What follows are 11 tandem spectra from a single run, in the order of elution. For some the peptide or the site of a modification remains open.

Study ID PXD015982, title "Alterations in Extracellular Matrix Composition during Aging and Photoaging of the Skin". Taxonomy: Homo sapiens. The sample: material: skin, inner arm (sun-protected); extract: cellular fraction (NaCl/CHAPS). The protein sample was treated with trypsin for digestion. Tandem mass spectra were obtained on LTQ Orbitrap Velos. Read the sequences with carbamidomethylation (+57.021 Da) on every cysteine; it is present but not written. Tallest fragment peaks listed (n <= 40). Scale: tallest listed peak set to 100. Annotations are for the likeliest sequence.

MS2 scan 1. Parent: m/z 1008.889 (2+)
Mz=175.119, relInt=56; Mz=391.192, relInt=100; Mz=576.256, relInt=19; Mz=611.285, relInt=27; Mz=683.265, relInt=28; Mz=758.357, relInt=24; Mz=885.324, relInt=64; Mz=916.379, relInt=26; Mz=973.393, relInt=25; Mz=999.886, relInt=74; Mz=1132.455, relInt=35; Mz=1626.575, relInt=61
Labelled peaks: 175.119: y1 +R; 391.192: y3 +SE; 916.379: y8; 1132.455: y10 +SE; 683.265: b7; 885.324: b9 +SD; 1626.575: b16; 999.886: precursor-H2O++
Putative peptide: GSSVSQDSDSEGHSEDSER with a sodium ion in place of a proton (+21.982 Da) (unlocalised) (40%)
Neutral mass: 2015.763 Da

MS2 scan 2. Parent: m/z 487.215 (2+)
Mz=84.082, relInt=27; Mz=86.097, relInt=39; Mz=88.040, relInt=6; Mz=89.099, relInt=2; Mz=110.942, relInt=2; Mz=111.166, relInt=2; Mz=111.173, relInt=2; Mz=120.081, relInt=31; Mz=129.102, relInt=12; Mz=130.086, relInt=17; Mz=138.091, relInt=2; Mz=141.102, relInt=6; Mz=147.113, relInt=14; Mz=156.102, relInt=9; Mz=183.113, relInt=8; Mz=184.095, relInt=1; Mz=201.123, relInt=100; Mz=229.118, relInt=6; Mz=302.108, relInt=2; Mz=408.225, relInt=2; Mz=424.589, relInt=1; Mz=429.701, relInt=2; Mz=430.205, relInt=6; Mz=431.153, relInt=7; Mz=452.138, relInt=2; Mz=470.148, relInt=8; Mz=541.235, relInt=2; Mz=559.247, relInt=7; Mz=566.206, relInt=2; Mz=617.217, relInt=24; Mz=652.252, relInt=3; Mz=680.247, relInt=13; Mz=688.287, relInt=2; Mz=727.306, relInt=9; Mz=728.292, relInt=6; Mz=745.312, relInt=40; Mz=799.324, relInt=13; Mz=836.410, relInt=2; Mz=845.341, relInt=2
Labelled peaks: 147.113: y1 +K; 408.225: y3 +NF; 559.247: y4 +E(na); 688.287: y5 +E; 745.312: y6 +G; 429.701: y7++ +L; 229.118: b2 +DL; 566.206: b5 +GEE(na); 680.247: b6 +N; 129.102: y1-H2O; 130.086: y1-NH3; 541.235: y4-H2O; 727.306: y6-H2O; 728.292: y6-NH3; 88.040: a1; 201.123: a2; 652.252: a6; 452.138: internal GEE(na)N; 84.082: immonium K-NH3; 86.097: immonium L/I; 120.081: immonium F
Putative peptide: DLGEENFK plus a sodium ion in place of a proton (+21.982 Da), site not determined (90%)
Taxon: Homo sapiens; Neutral mass: 972.415 Da

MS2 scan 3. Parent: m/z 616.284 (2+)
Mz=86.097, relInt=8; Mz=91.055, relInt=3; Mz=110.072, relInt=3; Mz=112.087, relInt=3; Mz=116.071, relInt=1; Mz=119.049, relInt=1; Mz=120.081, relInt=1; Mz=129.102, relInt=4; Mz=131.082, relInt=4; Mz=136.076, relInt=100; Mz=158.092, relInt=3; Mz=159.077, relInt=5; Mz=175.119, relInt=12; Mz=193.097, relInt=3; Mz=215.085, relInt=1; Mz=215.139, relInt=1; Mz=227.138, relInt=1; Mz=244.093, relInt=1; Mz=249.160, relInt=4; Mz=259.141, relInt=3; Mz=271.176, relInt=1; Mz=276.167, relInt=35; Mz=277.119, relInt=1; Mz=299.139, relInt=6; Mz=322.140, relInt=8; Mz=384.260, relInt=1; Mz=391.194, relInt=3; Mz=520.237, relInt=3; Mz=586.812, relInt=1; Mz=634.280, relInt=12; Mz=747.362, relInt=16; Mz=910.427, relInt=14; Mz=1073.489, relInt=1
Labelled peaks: 175.119: y1 +R; 276.167: y2 +T; 391.194: y3 +D; 520.237: y4 +E; 634.280: y5 +N; 747.362: y6 +L; 910.427: y7 +Y; 1073.489: y8 +Y; 159.077: b2 +TG; 322.140: b3 +Y; 158.092: y1-NH3; 259.141: y2-NH3; 131.082: a2; 244.093: internal NE; 86.097: immonium L/I; 112.087: immonium R-NH3; 136.076: immonium Y
Putative peptide: TGYYLNEDTR (99%)
Modifications: none; Elemental formula: C53H78N14O20; Bond coverage: 8 of 9; Taxon: Homo sapiens; Neutral mass: 1230.553 Da; Termini: one end was not made by the enzyme

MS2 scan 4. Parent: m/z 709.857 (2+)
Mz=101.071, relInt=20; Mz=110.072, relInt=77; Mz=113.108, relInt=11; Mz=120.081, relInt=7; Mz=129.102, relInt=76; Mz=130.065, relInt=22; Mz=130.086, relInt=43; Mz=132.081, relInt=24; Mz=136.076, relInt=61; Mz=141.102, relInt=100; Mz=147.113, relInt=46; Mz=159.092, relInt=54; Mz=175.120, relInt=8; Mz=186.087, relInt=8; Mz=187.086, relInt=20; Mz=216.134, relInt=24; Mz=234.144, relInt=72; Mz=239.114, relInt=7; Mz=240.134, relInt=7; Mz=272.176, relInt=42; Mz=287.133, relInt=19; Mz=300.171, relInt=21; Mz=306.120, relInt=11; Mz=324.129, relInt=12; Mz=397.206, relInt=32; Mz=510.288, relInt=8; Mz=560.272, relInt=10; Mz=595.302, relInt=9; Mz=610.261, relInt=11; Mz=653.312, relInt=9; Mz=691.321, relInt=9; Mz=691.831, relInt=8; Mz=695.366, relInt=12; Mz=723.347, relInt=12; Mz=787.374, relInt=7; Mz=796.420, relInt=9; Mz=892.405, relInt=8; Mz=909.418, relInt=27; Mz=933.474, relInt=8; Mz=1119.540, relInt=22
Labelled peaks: 147.113: y1 +K; 234.144: y2 +S; 397.206: y3 +Y; 510.288: y4 +L; 695.366: y6 +GQ; 796.420: y7 +T; 933.474: y8 +H; 1119.540: y10 +GE; 560.272: y10++; 653.312: y11++ +W; 300.171: b2 +LW; 909.418: b8; 129.102: y1-H2O; 130.086: y1-NH3; 216.134: y2-H2O; 272.176: a2; 186.087: internal GQ; 239.114: internal HT; 287.133: internal TGQ; 306.120: internal GEH-H2O; 324.129: internal GEH; 101.071: immonium Q; 110.072: immonium H; 136.076: immonium Y; 159.092: immonium W
Putative peptide: LWGEHTGQLYSK (99%)
Modifications: none; Elemental formula: C65H95N17O19; Bond coverage: 9 of 11; Taxon: Homo sapiens; Neutral mass: 1417.699 Da; Termini: one end was not made by the enzyme

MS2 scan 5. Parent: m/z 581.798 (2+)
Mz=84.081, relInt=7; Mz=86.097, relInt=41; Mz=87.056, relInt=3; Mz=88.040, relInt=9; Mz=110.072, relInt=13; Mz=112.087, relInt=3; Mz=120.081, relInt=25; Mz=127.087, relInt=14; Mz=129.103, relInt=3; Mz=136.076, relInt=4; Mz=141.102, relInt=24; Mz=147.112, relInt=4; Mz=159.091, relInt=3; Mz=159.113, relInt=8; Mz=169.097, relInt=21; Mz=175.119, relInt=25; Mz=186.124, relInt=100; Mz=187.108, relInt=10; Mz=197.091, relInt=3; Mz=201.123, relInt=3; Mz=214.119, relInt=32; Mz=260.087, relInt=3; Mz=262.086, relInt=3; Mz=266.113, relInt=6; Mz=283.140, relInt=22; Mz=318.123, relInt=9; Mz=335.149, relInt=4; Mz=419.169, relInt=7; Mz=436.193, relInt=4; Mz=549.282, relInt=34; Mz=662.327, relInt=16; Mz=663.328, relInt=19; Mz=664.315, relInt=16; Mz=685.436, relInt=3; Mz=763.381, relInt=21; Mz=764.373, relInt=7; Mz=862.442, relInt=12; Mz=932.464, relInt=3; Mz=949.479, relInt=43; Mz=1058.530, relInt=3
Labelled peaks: 175.119: y1 +R; 335.149: y2 +C; 436.193: y3 +T; 549.282: y4 +L; 664.315: y5 +D; 763.381: y6 +V; 862.442: y7 +V; 949.479: y8 +S; 214.119: b2 +NV; 318.123: y2-NH3; 419.169: y3-NH3; 932.464: y8-NH3; 197.091: b2-NH3; 283.140: b3-H2O; 87.056: a1; 186.124: a2; 159.113: internal VS-CO; 169.097: internal VS-H2O; 187.108: internal VS; 262.086: internal TC; 86.097: immonium L/I; 88.040: immonium D; 112.087: immonium R-NH3
Putative peptide: NVSVVDLTCR (99%)
Modifications: only the fixed ones; Elemental formula: C47H83N15O17S; Bond coverage: 8 of 9; Taxon: Homo sapiens; Neutral mass: 1161.581 Da; Termini: one end was not made by the enzyme

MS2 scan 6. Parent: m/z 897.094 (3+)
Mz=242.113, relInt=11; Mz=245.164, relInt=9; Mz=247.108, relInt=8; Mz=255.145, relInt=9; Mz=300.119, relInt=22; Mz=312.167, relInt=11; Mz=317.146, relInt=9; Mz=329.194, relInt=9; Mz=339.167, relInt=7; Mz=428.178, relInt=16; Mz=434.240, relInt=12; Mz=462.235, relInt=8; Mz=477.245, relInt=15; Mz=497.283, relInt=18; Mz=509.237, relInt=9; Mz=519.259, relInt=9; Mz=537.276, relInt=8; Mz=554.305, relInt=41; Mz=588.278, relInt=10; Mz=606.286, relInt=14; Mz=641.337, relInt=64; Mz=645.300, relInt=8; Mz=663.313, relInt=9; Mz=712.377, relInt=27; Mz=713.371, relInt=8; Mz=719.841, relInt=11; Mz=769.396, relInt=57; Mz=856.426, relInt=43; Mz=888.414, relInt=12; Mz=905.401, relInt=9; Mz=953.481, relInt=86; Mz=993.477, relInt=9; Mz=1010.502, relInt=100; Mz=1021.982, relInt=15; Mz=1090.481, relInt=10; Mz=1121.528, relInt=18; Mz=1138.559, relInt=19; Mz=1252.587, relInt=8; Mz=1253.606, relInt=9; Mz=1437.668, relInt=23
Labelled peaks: no ion series assigned
Putative peptide: no reliable match
Neutral mass: 2688.260 Da

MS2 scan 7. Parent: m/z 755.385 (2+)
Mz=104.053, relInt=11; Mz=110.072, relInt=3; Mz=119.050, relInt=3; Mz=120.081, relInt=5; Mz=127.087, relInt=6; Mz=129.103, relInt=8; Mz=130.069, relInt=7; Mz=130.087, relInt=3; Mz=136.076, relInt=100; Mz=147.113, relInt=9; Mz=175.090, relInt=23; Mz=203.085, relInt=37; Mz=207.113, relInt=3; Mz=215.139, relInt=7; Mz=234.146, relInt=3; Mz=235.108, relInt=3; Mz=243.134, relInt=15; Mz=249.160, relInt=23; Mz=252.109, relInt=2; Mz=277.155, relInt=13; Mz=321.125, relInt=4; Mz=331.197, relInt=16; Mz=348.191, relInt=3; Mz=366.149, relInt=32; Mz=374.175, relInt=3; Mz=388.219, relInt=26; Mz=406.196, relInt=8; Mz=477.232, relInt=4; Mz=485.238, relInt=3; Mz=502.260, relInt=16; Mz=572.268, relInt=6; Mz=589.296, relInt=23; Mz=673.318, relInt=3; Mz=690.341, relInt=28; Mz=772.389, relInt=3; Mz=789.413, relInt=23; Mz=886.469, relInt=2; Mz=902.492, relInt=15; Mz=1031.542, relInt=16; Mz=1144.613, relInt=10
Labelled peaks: 147.113: y1 +K; 234.146: y2 +S; 331.197: y3 +P; 388.219: y4 +G; 502.260: y5 +N; 589.296: y6 +S; 690.341: y7 +T; 789.413: y8 +V; 902.492: y9 +I; 1031.542: y10 +E; 1144.613: y11 +L; 203.085: b2 +MA; 366.149: b3 +Y; 129.103: y1-H2O; 130.087: y1-NH3; 485.238: y5-NH3; 572.268: y6-NH3; 673.318: y7-NH3; 772.389: y8-NH3; 175.090: a2; 207.113: internal AY-CO; 215.139: internal LE-CO; 235.108: internal AY; 243.134: internal LE; 249.160: internal YL-CO; 277.155: internal YL; 348.191: internal AYL; 406.196: internal YLE; 477.232: internal AYLE; 104.053: immonium M; 136.076: immonium Y
Putative peptide: MAYLEIVTSNGPSK (99%)
Modifications: none; Elemental formula: C66H108N16O22S; Bond coverage: 12 of 13; Taxon: Homo sapiens; Neutral mass: 1508.755 Da; Termini: one end was not made by the enzyme

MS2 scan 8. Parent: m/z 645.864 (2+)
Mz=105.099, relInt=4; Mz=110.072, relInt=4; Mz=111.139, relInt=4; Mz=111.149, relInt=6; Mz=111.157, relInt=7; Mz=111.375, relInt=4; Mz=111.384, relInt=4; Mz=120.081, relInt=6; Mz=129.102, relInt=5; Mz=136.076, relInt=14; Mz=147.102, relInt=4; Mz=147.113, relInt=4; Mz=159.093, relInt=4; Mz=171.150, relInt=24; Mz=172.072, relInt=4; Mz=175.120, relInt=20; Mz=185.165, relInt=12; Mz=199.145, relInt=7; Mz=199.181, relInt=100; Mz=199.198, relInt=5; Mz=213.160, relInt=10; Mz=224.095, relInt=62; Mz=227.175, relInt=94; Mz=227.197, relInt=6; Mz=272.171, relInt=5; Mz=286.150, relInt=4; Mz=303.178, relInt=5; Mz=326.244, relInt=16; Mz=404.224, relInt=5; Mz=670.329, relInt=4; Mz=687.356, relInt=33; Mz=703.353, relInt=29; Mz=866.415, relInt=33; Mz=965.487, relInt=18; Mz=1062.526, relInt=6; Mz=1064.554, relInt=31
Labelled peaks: 175.120: y1 +R; 303.178: y2 +Q; 404.224: y3 +T; 703.353: y5 +P(ox)W; 866.415: y6 +Y; 965.487: y7 +V; 1064.554: y8 +V; 227.175: b2 +LL; 326.244: b3 +V; 286.150: y2-NH3; 199.181: a2; 171.150: internal VV-CO; 185.165: internal LV-CO; 199.145: internal VV; 213.160: internal LV; 136.076: immonium Y; 159.093: immonium W
Putative peptide: LLVVYP(ox)WTQR (35%) or LLVVYPW(ox)TQR (35%)
Neutral mass: 1289.713 Da

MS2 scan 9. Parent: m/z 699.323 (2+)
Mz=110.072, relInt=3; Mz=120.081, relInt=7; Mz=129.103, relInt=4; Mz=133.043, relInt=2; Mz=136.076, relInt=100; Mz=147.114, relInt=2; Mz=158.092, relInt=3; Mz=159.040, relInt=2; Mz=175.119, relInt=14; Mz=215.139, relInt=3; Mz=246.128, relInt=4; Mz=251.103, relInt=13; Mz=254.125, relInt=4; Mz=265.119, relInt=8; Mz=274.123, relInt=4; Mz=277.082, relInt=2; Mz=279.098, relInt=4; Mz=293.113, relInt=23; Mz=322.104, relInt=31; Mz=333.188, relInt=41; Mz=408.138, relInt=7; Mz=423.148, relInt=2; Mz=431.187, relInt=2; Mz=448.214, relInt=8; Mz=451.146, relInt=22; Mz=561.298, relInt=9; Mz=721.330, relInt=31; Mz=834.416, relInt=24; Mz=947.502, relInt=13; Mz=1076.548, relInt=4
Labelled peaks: 175.119: y1 +R; 333.188: y3 +GT; 448.214: y4 +D; 561.298: y5 +L; 721.330: y6 +C; 834.416: y7 +L; 947.502: y8 +L; 1076.548: y9 +E; 159.040: b1 +(carb)-D; 322.104: b2 +Y; 451.146: b3 +E; 158.092: y1-NH3; 431.187: y4-NH3; 423.148: a3; 246.128: internal LC-CO; 265.119: internal YE-CO; 274.123: internal LC; 293.113: internal YE; 133.043: immonium C(cam); 136.076: immonium Y
Putative peptide: (carb)-DYELLCLDGTR (90%)
Modifications: carbamylation on the N-terminus; Elemental formula: C58H92N16O22S; Bond coverage: 9 of 10; Taxon: Homo sapiens; Neutral mass: 1396.631 Da

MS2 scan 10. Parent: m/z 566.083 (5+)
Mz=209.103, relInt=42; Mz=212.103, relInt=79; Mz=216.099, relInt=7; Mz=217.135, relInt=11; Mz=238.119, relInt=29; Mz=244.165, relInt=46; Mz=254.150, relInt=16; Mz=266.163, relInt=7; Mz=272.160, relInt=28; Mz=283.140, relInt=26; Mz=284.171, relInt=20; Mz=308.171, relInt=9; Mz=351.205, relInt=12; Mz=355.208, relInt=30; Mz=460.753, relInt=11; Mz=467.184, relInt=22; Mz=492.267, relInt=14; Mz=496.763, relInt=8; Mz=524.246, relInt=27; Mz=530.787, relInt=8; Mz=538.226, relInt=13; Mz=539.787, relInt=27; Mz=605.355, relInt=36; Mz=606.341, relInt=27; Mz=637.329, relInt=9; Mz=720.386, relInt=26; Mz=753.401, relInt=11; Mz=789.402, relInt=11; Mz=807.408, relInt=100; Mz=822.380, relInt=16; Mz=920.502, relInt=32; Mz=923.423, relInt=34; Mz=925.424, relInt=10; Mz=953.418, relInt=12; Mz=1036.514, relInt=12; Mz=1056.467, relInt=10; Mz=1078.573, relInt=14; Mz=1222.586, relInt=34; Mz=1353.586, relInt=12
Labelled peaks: 284.171: y2 +HK; 355.208: y3 +A; 492.267: y4 +H; 605.355: y5 +L; 720.386: y6 +D; 807.408: y7 +S; 920.502: y8 +L; 460.753: y8++; 1078.573: y10 +SA; 539.787: y10++; 496.763: b10++; 1222.586: b12 +DD; 1353.586: b13 +M; 266.163: y2-H2O; 789.402: y7-H2O; 530.787: y10-H2O++; 272.160: a3; 209.103: internal AH; 212.103: internal PN; 216.099: internal TN; 283.140: internal PNA; 308.171: internal VAH
Putative peptide: DALTNAVAHVDDMPNALSALSDLHAHK (90%)
Modifications: none; Elemental formula: C120H192N36O41S; Bond coverage: 11 of 26; Taxon: Homo sapiens; Neutral mass: 2825.379 Da; Termini: one end was not made by the enzyme

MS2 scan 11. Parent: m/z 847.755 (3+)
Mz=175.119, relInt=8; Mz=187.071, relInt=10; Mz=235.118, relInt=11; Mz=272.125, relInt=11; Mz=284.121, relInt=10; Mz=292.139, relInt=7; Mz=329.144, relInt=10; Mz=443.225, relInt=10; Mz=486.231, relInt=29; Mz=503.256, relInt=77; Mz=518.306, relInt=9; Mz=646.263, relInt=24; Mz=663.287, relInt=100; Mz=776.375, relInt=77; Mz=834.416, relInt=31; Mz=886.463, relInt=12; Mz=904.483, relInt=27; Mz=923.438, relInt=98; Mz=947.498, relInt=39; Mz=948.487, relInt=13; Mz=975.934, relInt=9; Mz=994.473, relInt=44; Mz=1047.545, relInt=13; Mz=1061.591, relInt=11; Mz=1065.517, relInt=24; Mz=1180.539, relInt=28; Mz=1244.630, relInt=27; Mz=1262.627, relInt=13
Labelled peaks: 175.119: y1 +R; 503.256: y5; 663.287: y6 +C; 776.375: y7 +I; 923.438: y8 +F; 994.473: y9 +A; 1065.517: y10 +A; 1180.539: y11 +D; 272.125: b2 +(carb)-EV; 329.144: b3 +G; 834.416: b8; 947.498: b9 +I; 1262.627: b12 +LDS; 486.231: y5-NH3; 646.263: y6-NH3; 1047.545: y20-H2O++; 1244.630: b12-H2O; 187.071: internal DA; 235.118: internal PH; 292.139: internal PHG; 518.306: internal PHGII
Putative peptide: (carb)-EVGTPHGIILDSVDAAFICPGSSR (85%)
Modifications: carbamylation on the N-terminus; Elemental formula: C109H173N31O37S; Bond coverage: 13 of 23; Taxon: Homo sapiens; Neutral mass: 2540.243 Da